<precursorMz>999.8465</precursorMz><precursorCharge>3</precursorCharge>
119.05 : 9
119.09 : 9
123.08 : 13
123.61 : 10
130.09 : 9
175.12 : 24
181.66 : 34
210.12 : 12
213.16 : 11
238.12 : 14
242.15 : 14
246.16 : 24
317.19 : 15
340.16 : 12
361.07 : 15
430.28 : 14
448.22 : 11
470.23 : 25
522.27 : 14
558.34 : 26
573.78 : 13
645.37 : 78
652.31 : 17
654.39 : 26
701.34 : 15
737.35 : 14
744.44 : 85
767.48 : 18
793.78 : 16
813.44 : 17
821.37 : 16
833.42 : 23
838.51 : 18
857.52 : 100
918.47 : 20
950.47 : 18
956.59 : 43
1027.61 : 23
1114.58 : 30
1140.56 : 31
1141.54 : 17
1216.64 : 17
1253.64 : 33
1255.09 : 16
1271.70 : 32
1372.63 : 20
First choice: LAGLAEVIAC[Carbamidomethyl]SGDDPGTVDEAVLVSQLAAR 99%
Error: +1.7 ppm | Explained intensity: 57% | Backbone bonds with an ion: 16 of 29 | Taxon: Mycobacterium tuberculosis | Observed mass: 2996.518 Da | Residues the ladder does not order: L1-G3, L4-V7, C10-D14, P15-V18, D19-E20
Peak identities: 175.12 [y1], 246.16 [y2], 317.19 [y3], 430.28 [y4], 558.34 [y5], 645.37 [y6], 744.44 [y7], 857.52 [y8], 956.59 [y9], 1027.61 [y10], 1271.70 [y12], 813.44 [y16^2+], 242.15 [b3], 654.39 [b7], 767.48 [b8], 838.51 [b9], 1372.63 [b14], 213.16 [int VI], 470.23 [int PGTVD]

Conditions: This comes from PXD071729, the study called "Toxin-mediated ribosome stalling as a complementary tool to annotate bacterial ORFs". Sample source (organism): Mycobacterium tuberculosis H37Rv. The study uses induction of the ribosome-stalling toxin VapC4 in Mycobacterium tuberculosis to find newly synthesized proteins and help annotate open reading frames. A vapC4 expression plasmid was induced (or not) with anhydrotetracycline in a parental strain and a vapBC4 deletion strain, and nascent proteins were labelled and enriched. Protease: trypsin. Instrument used: Orbitrap Eclipse.